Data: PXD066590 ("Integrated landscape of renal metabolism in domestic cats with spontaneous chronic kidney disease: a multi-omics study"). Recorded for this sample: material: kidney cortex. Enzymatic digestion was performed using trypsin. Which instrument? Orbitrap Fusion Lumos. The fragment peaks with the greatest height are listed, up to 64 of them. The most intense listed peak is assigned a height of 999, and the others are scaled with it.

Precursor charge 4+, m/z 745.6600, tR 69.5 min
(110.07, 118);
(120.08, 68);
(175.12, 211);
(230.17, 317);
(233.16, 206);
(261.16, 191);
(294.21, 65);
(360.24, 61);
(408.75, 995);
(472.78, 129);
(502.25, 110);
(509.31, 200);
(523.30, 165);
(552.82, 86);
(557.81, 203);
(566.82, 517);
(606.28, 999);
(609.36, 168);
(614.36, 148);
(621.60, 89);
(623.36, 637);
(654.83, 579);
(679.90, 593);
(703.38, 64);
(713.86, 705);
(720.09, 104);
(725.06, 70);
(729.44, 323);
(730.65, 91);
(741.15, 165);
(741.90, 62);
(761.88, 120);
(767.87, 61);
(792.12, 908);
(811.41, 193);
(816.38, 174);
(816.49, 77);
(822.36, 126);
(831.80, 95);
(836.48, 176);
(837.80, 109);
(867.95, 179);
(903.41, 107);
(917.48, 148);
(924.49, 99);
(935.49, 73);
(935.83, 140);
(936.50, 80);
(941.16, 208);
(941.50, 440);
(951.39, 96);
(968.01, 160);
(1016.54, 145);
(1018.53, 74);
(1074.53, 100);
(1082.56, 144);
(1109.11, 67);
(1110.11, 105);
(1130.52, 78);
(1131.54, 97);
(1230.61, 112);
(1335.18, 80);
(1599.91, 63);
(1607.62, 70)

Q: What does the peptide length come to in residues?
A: The peptide is 20 residues long.

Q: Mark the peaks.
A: y4 at 606.28, b4++ at 408.75, b16+++ at 792.12, b8++ at 623.36, b9++ at 679.90, y8++ at 654.83, b7++ at 566.82, b10++ at 729.44, whole tag at 230.17, y1 at 175.12, b7-H2O++ at 557.81, y11++ at 811.41, y12++ at 867.95, b12++ at 836.48, b6++ at 523.30, p-H2O++++ at 741.15, y14++ at 968.01, b8-H2O++ at 614.36, y16++ at 1082.56, b19+++ at 935.83, b5++ at 472.78, y6 at 822.36, y10++ at 761.88, H immonium at 110.07, b17+++ at 837.80, b14+++ at 720.09, y13++ at 924.49, y7 at 951.39, b4 at 816.49, y15++ at 1018.53, b1++ at 294.21, int. DK[TMT6plex]ET at 703.38

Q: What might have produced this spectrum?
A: [TMT6plex]-K[TMT6plex]GGDQTSLLVVDK[TMT6plex]ETDHMYR (0.99)

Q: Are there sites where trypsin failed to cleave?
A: 2, C-terminal to K1 and K13.

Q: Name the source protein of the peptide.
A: PDZ domain-containing protein (PDZK1, A0ABI7ZKX1), residues 385 to 404.